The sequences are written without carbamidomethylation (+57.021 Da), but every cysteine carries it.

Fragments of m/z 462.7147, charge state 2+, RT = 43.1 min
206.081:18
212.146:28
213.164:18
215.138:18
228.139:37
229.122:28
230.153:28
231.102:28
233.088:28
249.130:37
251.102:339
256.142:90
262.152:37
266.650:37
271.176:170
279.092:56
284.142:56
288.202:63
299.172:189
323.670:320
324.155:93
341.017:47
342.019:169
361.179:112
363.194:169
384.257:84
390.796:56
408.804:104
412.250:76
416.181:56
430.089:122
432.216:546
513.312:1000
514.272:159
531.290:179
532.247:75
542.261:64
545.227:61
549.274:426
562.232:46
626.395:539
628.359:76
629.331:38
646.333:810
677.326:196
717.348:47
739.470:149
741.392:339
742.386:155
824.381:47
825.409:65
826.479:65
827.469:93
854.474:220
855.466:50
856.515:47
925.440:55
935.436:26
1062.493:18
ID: DYPWTSR
Estimated probability: 90%
Also possible: n/a
Modified residues: none | Formula: C42H57N11O13 | Mass error: +1.2 ppm | Bond coverage: 4 of 6 | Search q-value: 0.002 | Protein: Probable serine carboxypeptidase CPVL (cpvl, A0A8C7LQ91) | Location: 145-151 | Organism: Oncorhynchus mykiss | Precursor neutral mass: 923.415 Da | Residues the ladder does not order: D1-Y2, S6-R7
Assigned peaks: 251.102 a2 | 262.152 y2 | 323.670 y5++ | 549.274 y4 | 562.232 b4 | 646.333 y5

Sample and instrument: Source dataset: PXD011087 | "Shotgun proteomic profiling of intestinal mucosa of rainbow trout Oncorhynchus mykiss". Species sampled: Oncorhynchus mykiss. Recorded for this sample: material: posterior intestinal mucosa; treatment: Yersinia ruckeri biotype 2 (A7959-11) bath exposure; time: 3 days post exposure; extract: FASP tryptic digest. Proteolytic enzyme: trypsin. Which instrument? TripleTOF 5600.